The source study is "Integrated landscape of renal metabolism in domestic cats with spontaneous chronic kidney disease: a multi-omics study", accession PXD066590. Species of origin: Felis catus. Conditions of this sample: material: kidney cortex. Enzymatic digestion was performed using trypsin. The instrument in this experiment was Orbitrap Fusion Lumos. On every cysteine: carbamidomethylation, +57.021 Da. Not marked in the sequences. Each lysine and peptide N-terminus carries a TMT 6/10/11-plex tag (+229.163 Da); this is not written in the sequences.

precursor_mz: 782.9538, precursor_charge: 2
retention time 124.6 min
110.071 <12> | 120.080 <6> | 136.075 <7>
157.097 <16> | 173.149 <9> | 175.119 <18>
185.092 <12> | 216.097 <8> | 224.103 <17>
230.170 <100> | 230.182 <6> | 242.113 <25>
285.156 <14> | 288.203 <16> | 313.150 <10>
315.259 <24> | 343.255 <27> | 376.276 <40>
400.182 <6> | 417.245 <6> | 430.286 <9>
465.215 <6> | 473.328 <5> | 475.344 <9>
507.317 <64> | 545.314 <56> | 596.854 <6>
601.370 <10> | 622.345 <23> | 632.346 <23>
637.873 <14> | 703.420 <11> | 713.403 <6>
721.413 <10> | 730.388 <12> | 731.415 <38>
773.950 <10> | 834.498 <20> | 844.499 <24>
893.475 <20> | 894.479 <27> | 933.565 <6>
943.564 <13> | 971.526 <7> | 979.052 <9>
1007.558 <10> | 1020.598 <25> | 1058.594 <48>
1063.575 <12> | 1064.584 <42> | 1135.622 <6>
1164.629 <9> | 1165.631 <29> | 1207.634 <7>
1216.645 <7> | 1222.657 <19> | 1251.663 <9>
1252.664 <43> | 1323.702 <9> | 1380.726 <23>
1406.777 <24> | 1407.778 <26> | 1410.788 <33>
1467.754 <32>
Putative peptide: ISDSVLVDMK
Match probability: 99%
Modifications: only the fixed ones
Formula: C63[13C]8H123N13[15N]2O21S
Intensity explained: 49%
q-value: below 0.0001
Precursor neutral mass: 1563.893 Da
Explained peaks:
- 376.276: y1
- 507.317: y2
- 622.345: y3
- 721.413: y4
- 834.498: y5
- 933.565: y6
- 1020.598: y7
- 1135.622: y8
- 1222.657: y9
- 343.255: b1
- 430.286: b2
- 545.314: b3
- 632.346: b4
- 731.415: b5
- 844.499: b6
- 943.564: b7
- 1058.594: b8
- 713.403: b5-H2O
- 315.259: a1
- 703.420: a5
- 773.950: p-H2O++
- 230.170: cleaved tag